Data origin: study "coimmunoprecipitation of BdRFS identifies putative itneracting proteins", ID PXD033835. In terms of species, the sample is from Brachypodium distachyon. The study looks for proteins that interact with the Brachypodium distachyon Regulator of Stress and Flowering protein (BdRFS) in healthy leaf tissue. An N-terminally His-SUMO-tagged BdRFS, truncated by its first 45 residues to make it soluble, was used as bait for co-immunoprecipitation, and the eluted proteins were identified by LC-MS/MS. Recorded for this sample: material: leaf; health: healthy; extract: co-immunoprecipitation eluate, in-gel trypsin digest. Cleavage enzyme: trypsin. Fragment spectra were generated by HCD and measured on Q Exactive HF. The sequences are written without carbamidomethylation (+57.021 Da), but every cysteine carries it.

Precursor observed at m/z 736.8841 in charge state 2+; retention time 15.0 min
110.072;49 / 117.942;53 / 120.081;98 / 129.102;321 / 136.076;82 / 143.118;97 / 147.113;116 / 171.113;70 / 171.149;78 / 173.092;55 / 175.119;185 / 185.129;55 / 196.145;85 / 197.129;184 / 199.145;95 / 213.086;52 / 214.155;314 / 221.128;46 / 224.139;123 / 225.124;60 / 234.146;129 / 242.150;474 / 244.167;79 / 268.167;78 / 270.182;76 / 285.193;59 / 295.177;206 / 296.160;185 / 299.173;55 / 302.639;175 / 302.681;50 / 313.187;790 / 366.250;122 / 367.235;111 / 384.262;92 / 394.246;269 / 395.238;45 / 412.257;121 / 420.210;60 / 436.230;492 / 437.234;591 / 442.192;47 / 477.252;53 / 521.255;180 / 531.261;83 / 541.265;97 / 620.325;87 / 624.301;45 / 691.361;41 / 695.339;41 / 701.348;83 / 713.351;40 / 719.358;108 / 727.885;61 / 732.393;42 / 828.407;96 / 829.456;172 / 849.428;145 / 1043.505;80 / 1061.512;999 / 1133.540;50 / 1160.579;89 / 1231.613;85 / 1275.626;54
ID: QLAVPDGTAVTADSK
Estimated confidence: 99%
Also possible: nothing close
Chemical formula: C62H105N17O24
Theoretical neutral mass: 1471.7518 Da
Intensity explained: 64%
Bonds covered: 10 of 14
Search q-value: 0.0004
Protein's organism: Brachypodium distachyon
Precursor neutral mass: 1471.754 Da
Peak labels: y1-H2O 129.10, internal AV-CO 143.12, y1 147.11, internal AV 171.11, internal TA 173.09, internal LA 185.13, internal VP 197.13, internal PD 213.09, a2 214.16, b2-H2O 224.14, b2-NH3 225.12, y2 234.15, b2 242.15, internal AVP 268.17, a3 285.19, b3-H2O 295.18, b3-NH3 296.16, b3 313.19, a4 384.26, b4-H2O 394.25, b4 412.26, y4 420.21, internal PDGTA 442.19, y5 521.26, y11²⁺ 531.26, internal PDGTAV 541.27, y6 620.33, y7 691.36, precursor-H2O²⁺ 727.89, y9 849.43, y11-H2O 1043.51, y11 1061.51, y12 1160.58, y13 1231.61